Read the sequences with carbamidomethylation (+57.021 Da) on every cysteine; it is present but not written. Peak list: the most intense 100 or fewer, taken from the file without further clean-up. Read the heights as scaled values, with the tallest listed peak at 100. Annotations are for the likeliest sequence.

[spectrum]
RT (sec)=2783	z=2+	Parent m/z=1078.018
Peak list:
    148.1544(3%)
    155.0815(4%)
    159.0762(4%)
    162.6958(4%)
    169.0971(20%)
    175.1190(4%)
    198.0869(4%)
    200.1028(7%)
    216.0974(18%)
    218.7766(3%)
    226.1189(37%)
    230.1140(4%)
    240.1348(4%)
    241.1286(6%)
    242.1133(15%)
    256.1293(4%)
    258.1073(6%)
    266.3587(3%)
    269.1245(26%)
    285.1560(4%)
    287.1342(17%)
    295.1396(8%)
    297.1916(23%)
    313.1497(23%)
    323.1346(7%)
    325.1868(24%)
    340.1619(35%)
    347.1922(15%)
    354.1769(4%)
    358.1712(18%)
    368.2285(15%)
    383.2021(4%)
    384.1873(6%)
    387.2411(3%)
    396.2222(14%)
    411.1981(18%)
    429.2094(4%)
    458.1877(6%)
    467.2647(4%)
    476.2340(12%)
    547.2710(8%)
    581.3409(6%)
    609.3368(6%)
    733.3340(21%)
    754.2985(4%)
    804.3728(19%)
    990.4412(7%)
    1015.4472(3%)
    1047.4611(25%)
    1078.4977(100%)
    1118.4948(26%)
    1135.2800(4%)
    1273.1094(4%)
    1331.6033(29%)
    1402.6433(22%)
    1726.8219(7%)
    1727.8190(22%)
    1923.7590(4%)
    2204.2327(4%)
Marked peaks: 347.19 -> y3, 476.23 -> y4, 547.27 -> y5, 733.33 -> y7, 804.37 -> y8, 990.44 -> y10, 1047.46 -> y11, 1118.49 -> y12, 1331.60 -> y15, 1402.64 -> y16, 1726.82 -> y20, 159.08 -> b2, 216.10 -> b3, 287.13 -> b4, 358.17 -> b5, 429.21 -> b6, 198.09 -> b3-H2O, 269.12 -> b4-H2O, 340.16 -> b5-H2O, 411.20 -> b6-H2O, 169.10 -> internal-AP, 200.10 -> internal-AGA, 226.12 -> internal-PAG, 240.13 -> internal-AAP, 258.11 -> internal-GEA, 285.16 -> internal-GVAG, 325.19 -> internal-PAGV, 396.22 -> internal-PAGVA
Call: SAGAAAPAGVAGGVAGGEAGEAEAEK 0.99
Modified residues: none
Chemical formula: C88H143N27O36
Calculated monoisotopic mass: 2154.0189 Da
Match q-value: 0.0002
Observed mass: 2154.021 Da
Termini: one end was not made by the enzyme

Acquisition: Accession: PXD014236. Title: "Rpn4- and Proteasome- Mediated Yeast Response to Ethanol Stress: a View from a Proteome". Sample species: Saccharomyces cerevisiae. Baker's yeast strains (wild type, RPN4 deletion, and reduced-proteasome PRE1 promoter mutant) were exposed briefly to ethanol. The proteomes were compared to see how the ubiquitin-proteasome system and Rpn4 shape the ethanol stress response. Sample details: medium: YPD. The proteins were cleaved with trypsin. Which instrument? Q Exactive HF.